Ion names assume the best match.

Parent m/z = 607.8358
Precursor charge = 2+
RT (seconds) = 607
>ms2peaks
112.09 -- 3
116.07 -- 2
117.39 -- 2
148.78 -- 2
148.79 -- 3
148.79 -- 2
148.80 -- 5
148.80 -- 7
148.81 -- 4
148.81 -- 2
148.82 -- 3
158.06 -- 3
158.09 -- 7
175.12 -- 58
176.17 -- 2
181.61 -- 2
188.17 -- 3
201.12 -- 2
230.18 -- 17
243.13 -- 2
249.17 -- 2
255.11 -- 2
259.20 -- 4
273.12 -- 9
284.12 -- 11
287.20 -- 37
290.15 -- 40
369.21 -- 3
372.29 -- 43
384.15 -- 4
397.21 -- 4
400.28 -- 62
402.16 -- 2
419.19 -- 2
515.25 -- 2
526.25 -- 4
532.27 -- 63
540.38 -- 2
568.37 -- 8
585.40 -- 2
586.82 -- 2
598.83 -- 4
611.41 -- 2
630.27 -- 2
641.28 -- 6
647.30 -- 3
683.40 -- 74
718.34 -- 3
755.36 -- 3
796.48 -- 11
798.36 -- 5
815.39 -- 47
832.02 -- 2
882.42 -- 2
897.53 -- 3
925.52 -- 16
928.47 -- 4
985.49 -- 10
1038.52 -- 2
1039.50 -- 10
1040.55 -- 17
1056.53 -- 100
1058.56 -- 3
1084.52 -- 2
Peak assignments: 175.12 -> y(1) +R, 290.15 -> y(2) +D, 419.19 -> y(3) +E, 532.27 -> y(4) +L, 647.30 -> y(5) +D, 718.34 -> y(6) +A, 815.39 -> y(7) +P, 928.47 -> y(8) +I, 683.40 -> b(5), 796.48 -> b(6) +L, 925.52 -> b(7) +E, 1040.55 -> b(8) +D, 158.09 -> y(1)-NH3, 273.12 -> y(2)-NH3, 402.16 -> y(3)-NH3, 515.25 -> y(4)-NH3, 630.27 -> y(5)-NH3, 798.36 -> y(7)-NH3, 897.53 -> a(7), 598.83 -> p-H2O^2, 243.13 -> LE internal, 284.12 -> PAD internal, 397.21 -> IPAD internal, 526.25 -> PADLE internal, 641.28 -> PADLED internal, 112.09 -> imm. R-NH3
Best candidate: [TMT6plex]-GIPADLEDR
How sure: secure, 99%
Alternative assignments: none in contention
PTMs: a TMT 6/10/11-plex tag on the N-terminus
Molecular formula: C49[13C]4H88N13[15N]O18
Calculated mass: 1213.6506 Da
Precursor mass error: +5.3 ppm
Matched intensity: 52%
Backbone bonds with an ion: 8 of 8
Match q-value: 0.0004
Species: Escherichia coli
Order taken from the database: none

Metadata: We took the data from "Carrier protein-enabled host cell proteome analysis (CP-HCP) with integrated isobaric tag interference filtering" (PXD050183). Species of origin: Escherichia coli. Experimental condition: strain: DH5-alpha; material: cell lysate digest; medium: LB broth. The sample was digested using trypsin. Peptides were fragmented with HCD and the spectra were recorded on Orbitrap Fusion.